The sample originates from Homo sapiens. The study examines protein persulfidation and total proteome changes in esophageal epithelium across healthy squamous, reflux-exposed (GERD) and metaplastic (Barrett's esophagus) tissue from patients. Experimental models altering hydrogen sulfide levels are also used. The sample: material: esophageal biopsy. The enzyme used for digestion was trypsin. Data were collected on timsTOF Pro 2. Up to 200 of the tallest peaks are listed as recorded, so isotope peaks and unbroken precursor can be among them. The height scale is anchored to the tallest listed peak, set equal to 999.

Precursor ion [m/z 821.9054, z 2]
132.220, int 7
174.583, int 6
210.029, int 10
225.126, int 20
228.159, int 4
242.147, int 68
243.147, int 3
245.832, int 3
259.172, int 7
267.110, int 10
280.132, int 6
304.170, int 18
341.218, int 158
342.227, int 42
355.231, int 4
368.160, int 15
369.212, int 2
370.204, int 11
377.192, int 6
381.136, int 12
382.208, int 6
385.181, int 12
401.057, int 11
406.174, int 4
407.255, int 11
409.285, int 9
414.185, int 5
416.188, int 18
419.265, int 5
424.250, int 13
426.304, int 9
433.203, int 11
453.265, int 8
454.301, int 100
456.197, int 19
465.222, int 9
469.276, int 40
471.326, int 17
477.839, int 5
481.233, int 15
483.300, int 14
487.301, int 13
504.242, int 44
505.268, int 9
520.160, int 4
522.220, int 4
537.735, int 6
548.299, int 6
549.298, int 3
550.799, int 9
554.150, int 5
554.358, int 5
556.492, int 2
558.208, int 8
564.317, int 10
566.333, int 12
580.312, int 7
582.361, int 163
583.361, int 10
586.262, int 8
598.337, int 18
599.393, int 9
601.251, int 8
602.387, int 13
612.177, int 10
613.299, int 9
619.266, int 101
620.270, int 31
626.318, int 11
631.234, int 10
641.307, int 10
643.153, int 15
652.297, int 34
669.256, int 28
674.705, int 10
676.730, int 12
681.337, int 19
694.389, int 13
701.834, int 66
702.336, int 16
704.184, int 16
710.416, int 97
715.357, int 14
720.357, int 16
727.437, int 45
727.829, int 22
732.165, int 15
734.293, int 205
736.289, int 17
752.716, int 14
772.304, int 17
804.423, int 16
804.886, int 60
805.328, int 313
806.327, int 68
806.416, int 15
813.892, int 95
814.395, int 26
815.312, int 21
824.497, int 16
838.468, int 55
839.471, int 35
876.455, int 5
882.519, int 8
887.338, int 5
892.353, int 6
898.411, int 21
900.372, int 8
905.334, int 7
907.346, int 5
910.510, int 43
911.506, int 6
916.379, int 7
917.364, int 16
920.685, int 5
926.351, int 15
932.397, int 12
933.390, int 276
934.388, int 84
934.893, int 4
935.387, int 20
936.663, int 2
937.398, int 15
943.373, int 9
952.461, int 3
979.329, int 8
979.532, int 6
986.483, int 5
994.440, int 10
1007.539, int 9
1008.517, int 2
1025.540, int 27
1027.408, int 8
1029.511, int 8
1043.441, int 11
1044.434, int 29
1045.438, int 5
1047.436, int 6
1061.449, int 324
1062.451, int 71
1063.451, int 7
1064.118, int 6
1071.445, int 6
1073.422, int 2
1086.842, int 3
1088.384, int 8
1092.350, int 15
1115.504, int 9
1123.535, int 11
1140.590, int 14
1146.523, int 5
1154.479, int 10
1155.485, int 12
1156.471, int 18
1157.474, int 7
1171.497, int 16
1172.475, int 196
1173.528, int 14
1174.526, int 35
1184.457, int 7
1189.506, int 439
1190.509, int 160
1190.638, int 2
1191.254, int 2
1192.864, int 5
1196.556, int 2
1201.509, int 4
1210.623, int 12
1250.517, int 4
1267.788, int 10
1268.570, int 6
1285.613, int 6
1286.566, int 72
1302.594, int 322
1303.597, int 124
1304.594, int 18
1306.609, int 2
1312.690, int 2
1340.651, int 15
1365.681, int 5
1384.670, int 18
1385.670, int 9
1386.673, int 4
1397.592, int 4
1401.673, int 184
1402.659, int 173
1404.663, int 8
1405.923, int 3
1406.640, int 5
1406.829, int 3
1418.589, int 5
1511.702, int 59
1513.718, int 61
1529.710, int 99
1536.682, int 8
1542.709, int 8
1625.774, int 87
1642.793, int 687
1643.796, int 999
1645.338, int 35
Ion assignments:
- b2-NH3, 225.126
- b2, 242.147
- b3, 341.218
- internal-QQQ, 385.181
- a4, 426.304
- y3, 433.203
- b4, 454.301
- internal-QVLQ, 469.276
- y4, 504.242
- y9-H2O²⁺, 522.220
- b5, 582.361
- b5 M+1, 583.361
- y5-H2O, 601.251
- y5, 619.266
- y5 M+1, 620.270
- b6, 710.416
- y6, 734.293
- y7, 805.328
- y7 M+1, 806.327
- b7, 838.468
- b7 M+1, 839.471
- y8, 933.390
- y8 M+1, 934.388
- y8 M+2, 935.387
- y9-H2O, 1043.441
- y9-NH3, 1044.434
- y9-NH3 M+1, 1045.438
- y9, 1061.449
- y9 M+1, 1062.451
- y9 M+2, 1063.451
- y10-H2O, 1171.497
- y10-NH3, 1172.475
- y10, 1189.506
- y10 M+1, 1190.509
- b11, 1210.623
- y11, 1302.594
- y11 M+1, 1303.597
- y11 M+2, 1304.594
- y12, 1401.673
- y13-H2O, 1511.702
- y13, 1529.710
- precursor, 1642.793
- precursor M+1, 1643.796
Assignment: IQVLQQQADDAEER
Reliability: confident, 99%
Runners-up: none found
Calculated mass: 1641.7958 Da | Precursor mass error: +0.3 ppm | Matched intensity: 72% | Backbone bonds with an ion: 11 of 13 | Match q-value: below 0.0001 | Neutral mass: 1641.796 Da